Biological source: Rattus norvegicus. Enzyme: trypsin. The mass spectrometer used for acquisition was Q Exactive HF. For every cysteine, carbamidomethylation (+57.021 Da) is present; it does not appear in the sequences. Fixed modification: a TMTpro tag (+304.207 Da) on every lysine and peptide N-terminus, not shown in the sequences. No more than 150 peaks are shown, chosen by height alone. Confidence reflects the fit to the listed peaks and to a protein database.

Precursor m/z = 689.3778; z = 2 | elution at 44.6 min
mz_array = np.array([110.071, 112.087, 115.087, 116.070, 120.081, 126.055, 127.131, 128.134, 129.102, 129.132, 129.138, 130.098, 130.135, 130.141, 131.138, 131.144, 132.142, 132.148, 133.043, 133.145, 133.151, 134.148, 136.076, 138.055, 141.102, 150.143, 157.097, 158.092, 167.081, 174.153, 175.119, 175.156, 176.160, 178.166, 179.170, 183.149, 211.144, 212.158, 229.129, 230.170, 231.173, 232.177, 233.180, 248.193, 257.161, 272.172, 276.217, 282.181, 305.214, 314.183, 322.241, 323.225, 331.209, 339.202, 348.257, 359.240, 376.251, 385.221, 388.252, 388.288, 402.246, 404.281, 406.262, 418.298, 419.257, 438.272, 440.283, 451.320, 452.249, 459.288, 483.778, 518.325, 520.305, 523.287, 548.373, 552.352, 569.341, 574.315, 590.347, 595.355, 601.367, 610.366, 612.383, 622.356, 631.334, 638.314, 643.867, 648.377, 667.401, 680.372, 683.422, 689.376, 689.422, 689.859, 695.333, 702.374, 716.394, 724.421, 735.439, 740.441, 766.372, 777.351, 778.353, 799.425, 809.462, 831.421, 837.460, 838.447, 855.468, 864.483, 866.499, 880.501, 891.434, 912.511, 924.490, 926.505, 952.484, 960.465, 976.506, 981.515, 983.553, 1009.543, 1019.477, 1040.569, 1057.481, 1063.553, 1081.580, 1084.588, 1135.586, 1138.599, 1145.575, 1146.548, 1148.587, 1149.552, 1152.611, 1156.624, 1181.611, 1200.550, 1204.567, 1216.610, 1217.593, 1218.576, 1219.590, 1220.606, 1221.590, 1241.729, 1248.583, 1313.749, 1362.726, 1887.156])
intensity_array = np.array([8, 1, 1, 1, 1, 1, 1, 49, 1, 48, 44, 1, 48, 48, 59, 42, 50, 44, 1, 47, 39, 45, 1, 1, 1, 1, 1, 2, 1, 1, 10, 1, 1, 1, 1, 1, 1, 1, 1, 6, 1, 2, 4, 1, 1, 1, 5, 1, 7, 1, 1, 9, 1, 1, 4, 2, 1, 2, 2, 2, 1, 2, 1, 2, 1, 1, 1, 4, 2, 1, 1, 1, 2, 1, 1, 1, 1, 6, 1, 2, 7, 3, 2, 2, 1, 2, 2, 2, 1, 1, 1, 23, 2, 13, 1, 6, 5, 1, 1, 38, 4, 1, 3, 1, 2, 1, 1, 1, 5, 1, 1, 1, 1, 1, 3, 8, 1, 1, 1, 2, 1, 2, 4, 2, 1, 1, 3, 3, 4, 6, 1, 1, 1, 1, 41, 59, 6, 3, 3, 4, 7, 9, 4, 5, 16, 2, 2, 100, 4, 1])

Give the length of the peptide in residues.
11 residues in total.

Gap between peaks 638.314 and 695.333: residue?
Delta = 57.019; match: glycine (G) (residue mass 57.021).

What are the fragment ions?
m/z 112.087: Imm-R-NH3
m/z 127.131: reporter ion
m/z 128.134: reporter ion
m/z 129.132: reporter ion
m/z 129.138: reporter ion
m/z 130.135: reporter ion
m/z 130.141: reporter ion
m/z 131.138: reporter ion
m/z 131.144: reporter ion
m/z 132.142: reporter ion
m/z 132.148: reporter ion
m/z 133.145: reporter ion
m/z 133.151: reporter ion
m/z 134.148: reporter ion
m/z 158.092: y1-NH3
m/z 175.119: y1
m/z 257.161: y2-NH3
m/z 305.214: intact tag
m/z 314.183: y3-NH3
m/z 331.209: y3
m/z 385.221: y4-NH3
m/z 402.246: y4
m/z 452.249: b1
m/z 459.288: b2-CH4SO
m/z 523.287: b2
m/z 574.315: b3-CH4SO
m/z 595.355: y6-NH3
m/z 612.383: y6
m/z 631.334: b4-CH4SO
m/z 638.314: b3
m/z 680.372: p-H2O++
m/z 683.422: y7
m/z 689.376: p++
m/z 695.333: b4
m/z 702.374: b5-CH4SO
m/z 740.441: y8
m/z 766.372: b5
m/z 799.425: b6-CH4SO
m/z 837.460: y9-H2O
m/z 838.447: y9-NH3
m/z 855.468: y9
m/z 912.511: b7-CH4SO
m/z 926.505: y10
m/z 976.506: b7
m/z 983.553: b8-CH4SO
m/z 1040.569: b9-CH4SO

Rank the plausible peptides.
M(+15.99)ADGAPLAGVR, secure, 99%

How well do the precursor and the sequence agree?
The theoretical m/z is 689.3776, which gives an error of +0.3 ppm.